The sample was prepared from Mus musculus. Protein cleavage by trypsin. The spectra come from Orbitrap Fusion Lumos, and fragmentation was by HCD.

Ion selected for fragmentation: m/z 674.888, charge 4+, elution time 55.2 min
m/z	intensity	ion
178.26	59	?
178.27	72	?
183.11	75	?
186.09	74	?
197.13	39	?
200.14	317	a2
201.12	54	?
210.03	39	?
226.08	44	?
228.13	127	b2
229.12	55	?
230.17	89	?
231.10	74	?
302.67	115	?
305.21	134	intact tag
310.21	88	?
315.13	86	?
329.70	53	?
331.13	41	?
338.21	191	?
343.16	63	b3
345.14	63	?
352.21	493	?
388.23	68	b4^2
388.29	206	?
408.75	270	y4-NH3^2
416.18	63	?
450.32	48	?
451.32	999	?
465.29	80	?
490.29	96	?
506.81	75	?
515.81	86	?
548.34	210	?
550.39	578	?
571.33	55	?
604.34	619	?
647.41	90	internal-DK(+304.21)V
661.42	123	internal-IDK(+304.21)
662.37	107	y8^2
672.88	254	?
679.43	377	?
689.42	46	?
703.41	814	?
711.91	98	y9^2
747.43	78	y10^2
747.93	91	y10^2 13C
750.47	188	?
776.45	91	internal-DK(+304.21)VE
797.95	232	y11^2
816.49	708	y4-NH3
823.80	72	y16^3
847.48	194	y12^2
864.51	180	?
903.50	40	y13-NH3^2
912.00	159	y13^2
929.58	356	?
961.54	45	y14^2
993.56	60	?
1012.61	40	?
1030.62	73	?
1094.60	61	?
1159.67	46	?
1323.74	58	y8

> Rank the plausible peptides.
NIDK(+304.21)VEVTAVNFTQEPK(+304.21)R [firm, 99%]

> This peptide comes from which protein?
Titin (Ttn, A2ASS6), residues 4085 to 4102.

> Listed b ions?
b2, b3 and b4.

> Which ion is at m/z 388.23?
The peak at m/z 388.23 is the ion b4^2, which here means the first 4 residues (NIDK), charge 2+.